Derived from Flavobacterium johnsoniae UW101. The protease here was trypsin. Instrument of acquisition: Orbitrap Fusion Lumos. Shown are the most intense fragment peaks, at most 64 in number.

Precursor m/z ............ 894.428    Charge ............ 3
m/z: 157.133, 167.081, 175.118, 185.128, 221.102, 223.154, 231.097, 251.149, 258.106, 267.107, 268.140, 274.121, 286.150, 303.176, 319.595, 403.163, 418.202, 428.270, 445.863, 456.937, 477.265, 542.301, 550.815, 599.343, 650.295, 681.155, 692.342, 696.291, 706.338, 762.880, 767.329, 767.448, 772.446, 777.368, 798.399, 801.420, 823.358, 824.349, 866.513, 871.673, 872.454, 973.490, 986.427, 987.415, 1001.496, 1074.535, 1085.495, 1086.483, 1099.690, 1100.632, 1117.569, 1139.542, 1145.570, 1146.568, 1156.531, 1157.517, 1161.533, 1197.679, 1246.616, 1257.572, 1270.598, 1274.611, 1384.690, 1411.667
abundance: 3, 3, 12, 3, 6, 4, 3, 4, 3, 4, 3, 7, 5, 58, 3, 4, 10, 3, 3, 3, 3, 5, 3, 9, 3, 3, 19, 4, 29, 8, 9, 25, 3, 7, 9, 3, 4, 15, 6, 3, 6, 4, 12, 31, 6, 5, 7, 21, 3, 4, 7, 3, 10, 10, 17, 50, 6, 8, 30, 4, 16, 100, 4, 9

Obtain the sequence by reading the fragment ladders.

The precursor appears at m/z 894.428 with charge 3+; its neutral mass is 2680.262 Da.

y ions, from the C-terminus, starting at water plus a proton (19.018):
y1 175.118: +156.100 = R
y2 303.176: +128.058 = Q
y3 418.202: +115.026 = D
y5 696.291: +278.089 = a gap that may be D + Y, or F + M, or M + M(+15.99) (this step gives no order)
y6 767.329: +71.038 = A
y7 824.349: +57.020 = G
y8 987.415: +163.066 = Y
y9 1086.483: +99.068 = V
y10 1157.517: +71.034 = A
y11 1270.598: +113.081 = L/I
Remainder from the last y ion to MH+: 1410.67 = a gap that this step does not resolve

b-ion ladder, read starting at the N-terminus, from a single proton (1.007):
b2 274.121: +273.114 = a gap that may be C(+57.02) + L/I, or S + W (this step gives no order)
b3 403.163: +129.042 = E
b? 777.368: +374.205 = a gap that this step does not resolve
b? 973.490: +196.122 = a gap that may be P + V (this step gives no order)
b? 1074.535: +101.045 = T
b? 1145.570: +71.035 = A
b? 1274.611: +129.041 = E
b? 1411.667: +137.056 = H

That gives (273.114 Da)E(374.205 Da)(196.122 Da)TAEHLAVYGA(278.089 Da)DQR; these steps do not settle the rest. Read L as L or I.

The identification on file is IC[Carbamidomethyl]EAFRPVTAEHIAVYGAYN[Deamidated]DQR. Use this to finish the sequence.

Gap 273.114 -> IC[Carbamidomethyl] (273.115)
Gap 374.205 -> AFR (374.207)
Gap 196.122 -> PV (196.121)
Gap 278.089 -> YN[Deamidated] (278.090)
Calculated mass 2680.270 Da; observed 2680.262 Da.

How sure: very strong
Assigned peaks:
* 157.133 = internal IA-CO
* 175.118 = y1
* 185.128 = internal IA
* 223.154 = internal HI-CO
* 251.149 = internal HI
* 267.107 = internal EH
* 274.121 = b2
* 286.150 = y2-NH3
* 303.176 = y2
* 403.163 = b3
* 418.202 = y3
* 696.291 = y5
* 706.338 = b12++
* 762.880 = b13++
* 767.329 = y6
* 777.368 = b6
* 798.399 = b14++
* 824.349 = y7
* 973.490 = b8
* 987.415 = y8
* 1074.535 = b9
* 1086.483 = y9
* 1117.569 = a10
* 1145.570 = b10
* 1146.568 = b10 iso1
* 1157.517 = y10
* 1246.616 = a11
* 1270.598 = y11
* 1274.611 = b11
* 1411.667 = b12